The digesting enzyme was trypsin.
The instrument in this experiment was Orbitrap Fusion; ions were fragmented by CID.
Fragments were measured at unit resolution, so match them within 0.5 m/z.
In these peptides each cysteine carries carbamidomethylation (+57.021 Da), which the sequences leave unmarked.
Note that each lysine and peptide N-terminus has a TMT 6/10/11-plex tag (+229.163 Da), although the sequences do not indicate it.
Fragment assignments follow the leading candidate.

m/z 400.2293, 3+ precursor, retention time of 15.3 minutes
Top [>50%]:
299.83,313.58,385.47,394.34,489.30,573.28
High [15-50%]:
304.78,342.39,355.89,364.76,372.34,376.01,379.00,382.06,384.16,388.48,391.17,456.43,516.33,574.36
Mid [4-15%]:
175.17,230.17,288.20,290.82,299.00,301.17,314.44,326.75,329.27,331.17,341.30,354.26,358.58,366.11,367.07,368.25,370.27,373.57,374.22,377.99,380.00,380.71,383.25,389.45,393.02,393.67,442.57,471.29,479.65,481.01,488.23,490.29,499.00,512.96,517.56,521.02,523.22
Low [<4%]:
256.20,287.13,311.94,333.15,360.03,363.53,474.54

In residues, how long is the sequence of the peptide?
It contains 9 residues.

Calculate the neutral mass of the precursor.
The m/z less the proton mass (1.00728), all multiplied by 3, is 1197.666 Da.

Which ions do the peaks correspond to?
{"175.17": "y1", "288.20": "y2", "313.58": "b4++", "331.17": "b1", "342.39": "b5++", "355.89": "y6++", "384.16": "b2-H2O or y3-NH3", "394.34": "precursor-H2O+++", "456.43": "b7++", "471.29": "b3-H2O", "489.30": "b3", "490.29": "b3 isotope", "512.96": "b8++", "516.33": "y4", "573.28": "y5", "574.36": "y5 isotope"}

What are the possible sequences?
- TASHGDLIR (95%)

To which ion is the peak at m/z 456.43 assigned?
m/z 456.43 is labelled b7++, which refers to the first 7 residues (TASHGDL), charge 2+.